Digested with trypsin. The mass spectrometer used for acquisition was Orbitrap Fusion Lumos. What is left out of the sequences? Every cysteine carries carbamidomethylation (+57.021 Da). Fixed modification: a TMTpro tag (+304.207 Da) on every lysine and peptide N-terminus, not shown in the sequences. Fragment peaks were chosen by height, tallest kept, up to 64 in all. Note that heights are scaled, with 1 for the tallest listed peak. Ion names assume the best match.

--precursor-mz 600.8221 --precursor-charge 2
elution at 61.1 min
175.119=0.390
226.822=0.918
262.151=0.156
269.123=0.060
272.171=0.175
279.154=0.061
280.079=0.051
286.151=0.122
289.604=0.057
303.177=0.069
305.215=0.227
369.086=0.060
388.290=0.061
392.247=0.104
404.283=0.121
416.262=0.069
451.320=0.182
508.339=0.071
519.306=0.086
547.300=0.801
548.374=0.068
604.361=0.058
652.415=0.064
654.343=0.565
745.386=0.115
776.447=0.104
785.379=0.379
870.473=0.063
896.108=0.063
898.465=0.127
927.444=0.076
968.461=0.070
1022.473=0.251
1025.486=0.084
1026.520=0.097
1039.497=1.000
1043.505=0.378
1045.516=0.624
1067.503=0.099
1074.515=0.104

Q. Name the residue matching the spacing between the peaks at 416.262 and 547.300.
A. The distance between the peaks is 131.038, which fits the residue mass of methionine (M), 131.040.

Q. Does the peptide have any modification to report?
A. No, there is none to report.

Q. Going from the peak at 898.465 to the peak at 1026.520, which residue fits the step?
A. The match is glutamine (Q): gap 128.055, residue mass 128.059.

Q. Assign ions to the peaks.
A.
y(1)	175.119
y(2)-NH3	286.151
y(2)	303.177
cleaved tag	305.215
b(1)	392.247
y(3)	416.262
y(4)	547.300
b(3)	654.343
b(4)	785.379
a(5)	870.473
b(5)	898.465
b(6)	1026.520

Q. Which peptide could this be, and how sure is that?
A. SFDMLQR, secure